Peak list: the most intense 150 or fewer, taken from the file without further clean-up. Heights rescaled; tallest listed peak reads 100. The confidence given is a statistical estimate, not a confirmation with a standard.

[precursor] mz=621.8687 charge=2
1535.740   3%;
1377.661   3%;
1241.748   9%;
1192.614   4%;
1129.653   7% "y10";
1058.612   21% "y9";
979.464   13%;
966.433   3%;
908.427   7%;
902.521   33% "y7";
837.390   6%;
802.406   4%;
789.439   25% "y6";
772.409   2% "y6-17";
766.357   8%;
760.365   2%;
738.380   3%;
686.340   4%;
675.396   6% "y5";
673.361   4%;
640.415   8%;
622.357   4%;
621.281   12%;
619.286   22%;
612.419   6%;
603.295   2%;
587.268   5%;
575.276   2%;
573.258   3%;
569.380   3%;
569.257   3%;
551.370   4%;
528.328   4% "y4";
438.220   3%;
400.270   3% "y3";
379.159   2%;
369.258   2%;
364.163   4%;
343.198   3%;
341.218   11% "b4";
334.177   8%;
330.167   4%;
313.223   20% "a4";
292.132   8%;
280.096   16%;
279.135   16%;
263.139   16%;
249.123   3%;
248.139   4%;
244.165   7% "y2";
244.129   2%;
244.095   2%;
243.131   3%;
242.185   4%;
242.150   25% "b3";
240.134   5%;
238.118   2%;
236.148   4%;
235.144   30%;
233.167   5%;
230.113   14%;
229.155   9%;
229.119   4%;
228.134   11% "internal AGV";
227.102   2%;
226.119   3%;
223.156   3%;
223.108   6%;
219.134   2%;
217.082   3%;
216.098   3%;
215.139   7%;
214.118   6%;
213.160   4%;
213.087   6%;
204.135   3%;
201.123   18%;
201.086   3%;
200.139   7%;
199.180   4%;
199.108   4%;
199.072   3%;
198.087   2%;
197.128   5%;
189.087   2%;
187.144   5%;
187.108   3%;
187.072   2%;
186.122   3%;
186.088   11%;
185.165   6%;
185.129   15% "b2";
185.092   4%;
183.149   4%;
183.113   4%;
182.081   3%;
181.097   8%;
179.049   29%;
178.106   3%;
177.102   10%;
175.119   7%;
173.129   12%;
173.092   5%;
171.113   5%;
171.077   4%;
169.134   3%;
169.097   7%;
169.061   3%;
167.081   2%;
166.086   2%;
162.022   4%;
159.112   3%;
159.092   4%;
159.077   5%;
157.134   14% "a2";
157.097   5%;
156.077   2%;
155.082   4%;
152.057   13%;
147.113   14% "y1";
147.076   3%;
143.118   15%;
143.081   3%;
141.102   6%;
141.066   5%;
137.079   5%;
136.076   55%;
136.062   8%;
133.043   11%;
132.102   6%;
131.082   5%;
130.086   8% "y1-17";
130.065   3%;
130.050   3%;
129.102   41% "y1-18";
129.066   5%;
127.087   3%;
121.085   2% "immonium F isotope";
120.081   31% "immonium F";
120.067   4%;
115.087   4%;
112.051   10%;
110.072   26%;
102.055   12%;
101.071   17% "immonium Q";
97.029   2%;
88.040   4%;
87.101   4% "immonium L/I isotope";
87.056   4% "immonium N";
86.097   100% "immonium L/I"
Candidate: LAGVINFQRPK [0.99]
Error: -1.3 ppm | Backbone bonds with an ion: 10 of 10 | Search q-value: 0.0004 | Source protein: 26S proteasome non-ATPase regulatory subunit 12 (Psmd12, Q9D8W5) | Location: 409-419 | Taxon: Mus musculus

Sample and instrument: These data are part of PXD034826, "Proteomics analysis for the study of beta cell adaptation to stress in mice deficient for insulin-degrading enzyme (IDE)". The sample originates from Mus musculus. Islets (~100 per mouse) lysed in RIPA, ethanol-precipitated, reduced/alkylated (TCEP/CAA), trypsin digested; nanoLC on 50 cm C18 column, 180 min gradient, Q Exactive Plus, top-10 data-dependent HCD, triplicate injections. Experimental condition: strain: NOD; material: pancreatic islets. The proteins had been digested by trypsin. Charge deconvolution was applied to those fragments whose charge was readable.